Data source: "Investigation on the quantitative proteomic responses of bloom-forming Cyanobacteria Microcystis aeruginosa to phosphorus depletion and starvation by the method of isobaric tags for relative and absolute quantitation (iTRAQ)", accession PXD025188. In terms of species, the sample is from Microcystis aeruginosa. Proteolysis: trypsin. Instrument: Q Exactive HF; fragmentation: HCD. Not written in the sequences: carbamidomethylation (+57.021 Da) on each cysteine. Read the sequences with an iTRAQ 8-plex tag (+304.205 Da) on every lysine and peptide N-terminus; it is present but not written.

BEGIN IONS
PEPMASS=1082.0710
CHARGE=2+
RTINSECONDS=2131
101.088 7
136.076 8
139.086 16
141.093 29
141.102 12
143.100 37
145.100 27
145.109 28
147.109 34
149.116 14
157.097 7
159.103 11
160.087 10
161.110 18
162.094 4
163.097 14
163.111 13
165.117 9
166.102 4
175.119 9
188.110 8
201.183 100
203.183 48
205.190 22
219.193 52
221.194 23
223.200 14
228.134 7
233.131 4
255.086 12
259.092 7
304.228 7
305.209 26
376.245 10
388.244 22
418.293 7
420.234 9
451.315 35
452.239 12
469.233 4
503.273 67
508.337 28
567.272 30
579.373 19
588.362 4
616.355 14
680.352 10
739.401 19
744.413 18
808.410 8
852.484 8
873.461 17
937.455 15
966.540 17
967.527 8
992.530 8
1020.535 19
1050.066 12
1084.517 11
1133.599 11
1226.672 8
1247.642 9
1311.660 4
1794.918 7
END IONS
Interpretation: M[Oxidation]DIQEFINLCAGK
Conf.: 0.99
Other possibilities: -
Modified residues: oxidation on M1
Theoretical neutral mass: 2162.1325 Da
Mass error: -2.3 ppm
Intensity explained: 36%
Cleavages seen: 12 of 12
Species: Microcystis aeruginosa
Precursor neutral mass: 2162.127 Da
Ion assignments:
| m/z | ion |
|---|---|
| 305.209 | intact tag |
| 451.315 | y1 |
| 452.239 | b1 |
| 503.273 | b2-CH4SO |
| 508.337 | y2 |
| 567.272 | b2 |
| 579.373 | y3 |
| 616.355 | b3-CH4SO |
| 680.352 | b3 |
| 739.401 | y4 |
| 744.413 | b4-CH4SO |
| 808.410 | b4 |
| 852.484 | y5 |
| 873.461 | b5-CH4SO |
| 937.455 | b5 |
| 966.540 | y6 |
| 1050.066 | p-CH4SO²⁺ |
| 1084.517 | b6 |
| 1133.599 | b7-CH4SO |
| 1226.672 | y8 |
| 1247.642 | b8-CH4SO |
| 1311.660 | b8 |